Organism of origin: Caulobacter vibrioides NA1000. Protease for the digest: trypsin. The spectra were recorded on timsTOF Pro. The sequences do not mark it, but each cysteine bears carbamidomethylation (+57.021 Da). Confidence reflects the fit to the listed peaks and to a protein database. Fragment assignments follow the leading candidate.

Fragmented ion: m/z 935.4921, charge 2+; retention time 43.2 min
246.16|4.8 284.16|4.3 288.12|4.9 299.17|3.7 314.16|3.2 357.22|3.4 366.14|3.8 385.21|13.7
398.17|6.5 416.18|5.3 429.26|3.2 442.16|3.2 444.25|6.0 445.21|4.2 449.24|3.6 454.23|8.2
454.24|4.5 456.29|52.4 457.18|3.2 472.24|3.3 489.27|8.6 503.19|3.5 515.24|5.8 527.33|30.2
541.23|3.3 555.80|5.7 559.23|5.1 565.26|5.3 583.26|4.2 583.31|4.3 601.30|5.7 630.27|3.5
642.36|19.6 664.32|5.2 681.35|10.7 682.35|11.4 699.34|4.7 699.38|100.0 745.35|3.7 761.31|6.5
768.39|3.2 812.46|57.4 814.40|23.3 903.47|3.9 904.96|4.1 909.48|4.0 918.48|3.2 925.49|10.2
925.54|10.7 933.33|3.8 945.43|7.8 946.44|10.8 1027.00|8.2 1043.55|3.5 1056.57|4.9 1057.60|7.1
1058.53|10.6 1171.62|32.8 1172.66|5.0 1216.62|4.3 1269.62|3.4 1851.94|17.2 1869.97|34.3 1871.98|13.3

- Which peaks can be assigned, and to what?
  246.16 is y2, 456.29 is y4, 527.33 is y5, 642.36 is y6, 812.46 is y8, 925.54 is y9, 1056.57 is y10, 385.21 is b4, 472.24 is b5, 699.38 is b7, 814.40 is b8, 945.43 is b9, 1058.53 is b10, 1171.62 is b11, 454.23 is b5-H2O, 583.26 is b6-NH3, 681.35 is b7-H2O, 682.35 is b7-NH3, 444.25 is a5, 1869.97 is precursor, 416.18 is int AESQ

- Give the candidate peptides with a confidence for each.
  ALAESQVDMLLGDAPIAR
Match probability: 99%
Other candidates: n/a

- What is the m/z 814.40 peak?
  m/z 814.40 = b8; the first 8 residues (ALAESQVD), charge 1+.

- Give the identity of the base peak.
  m/z 699.38 represents b7, namely the first 7 residues (ALAESQV), charge 1+.

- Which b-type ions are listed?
  b4, b5, b7, b8, b9, b10 and b11.

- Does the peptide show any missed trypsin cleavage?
  There are none.